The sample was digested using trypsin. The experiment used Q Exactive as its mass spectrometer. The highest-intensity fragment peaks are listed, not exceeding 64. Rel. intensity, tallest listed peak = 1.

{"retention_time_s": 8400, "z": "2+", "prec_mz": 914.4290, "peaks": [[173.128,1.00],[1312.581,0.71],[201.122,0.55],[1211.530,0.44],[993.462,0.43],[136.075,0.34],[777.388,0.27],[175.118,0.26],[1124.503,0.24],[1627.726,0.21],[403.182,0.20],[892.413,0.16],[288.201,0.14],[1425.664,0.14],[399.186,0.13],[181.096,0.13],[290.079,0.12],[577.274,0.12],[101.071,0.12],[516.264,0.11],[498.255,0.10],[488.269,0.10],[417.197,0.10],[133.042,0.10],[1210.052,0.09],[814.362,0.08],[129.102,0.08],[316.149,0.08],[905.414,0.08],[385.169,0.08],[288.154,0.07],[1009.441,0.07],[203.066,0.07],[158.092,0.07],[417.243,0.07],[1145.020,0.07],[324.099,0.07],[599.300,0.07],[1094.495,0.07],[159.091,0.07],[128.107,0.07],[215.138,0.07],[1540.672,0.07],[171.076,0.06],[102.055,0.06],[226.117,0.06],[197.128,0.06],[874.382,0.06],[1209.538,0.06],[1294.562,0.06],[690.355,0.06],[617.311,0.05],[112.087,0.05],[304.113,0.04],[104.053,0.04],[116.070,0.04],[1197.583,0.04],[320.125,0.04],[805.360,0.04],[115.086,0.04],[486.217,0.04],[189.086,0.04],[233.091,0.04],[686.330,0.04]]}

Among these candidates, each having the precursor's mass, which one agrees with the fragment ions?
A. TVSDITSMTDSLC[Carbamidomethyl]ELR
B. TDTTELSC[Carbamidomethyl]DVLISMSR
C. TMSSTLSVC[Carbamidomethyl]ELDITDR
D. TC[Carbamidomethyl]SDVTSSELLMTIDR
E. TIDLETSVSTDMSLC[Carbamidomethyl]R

Choice A (TVSDITSMTDSLC[Carbamidomethyl]ELR). Looking at matched b and y ions, we get 19 for A, 1 for B, 4 for C, 1 for D and 2 for E.

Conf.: confident
Peak labels: {"a2+": 173.128, "y11+": 1312.581, "b2+": 201.122, "y10+": 1211.530, "y8+": 993.462, "y6+": 777.388, "y1+": 175.118, "y9+": 1124.503, "y14+": 1627.726, "b4+": 403.182, "y7+": 892.413, "y2+": 288.201, "y12+": 1425.664, "int(C[Carbamidomethyl]E)": 290.079, "y4+": 577.274, "b5+": 516.264, "b5-H2O+": 498.255, "a5+": 488.269, "int(SDIT)": 417.197, "immonium C(cam)": 133.042, "y14++": 814.362, "int(SDI)": 316.149, "parent-H2O++": 905.414, "b4-H2O+": 385.169, "b3+": 288.154, "int(SD)": 203.066, "y1-NH3+": 158.092, "y3+": 417.243, "b6-H2O+": 599.300, "int(IT)": 215.138, "int(TS-H2O)": 171.076, "immonium E": 102.055, "int(IT-H2O)": 197.128, "y11-H2O+": 1294.562, "y5+": 690.355, "b6+": 617.311, "immonium R-NH3": 112.087, "int(TDS)": 304.113, "immonium M": 104.053, "int(TSM)": 320.125, "y14-H2O++": 805.360, "int(TS)": 189.086, "b7-H2O+": 686.330}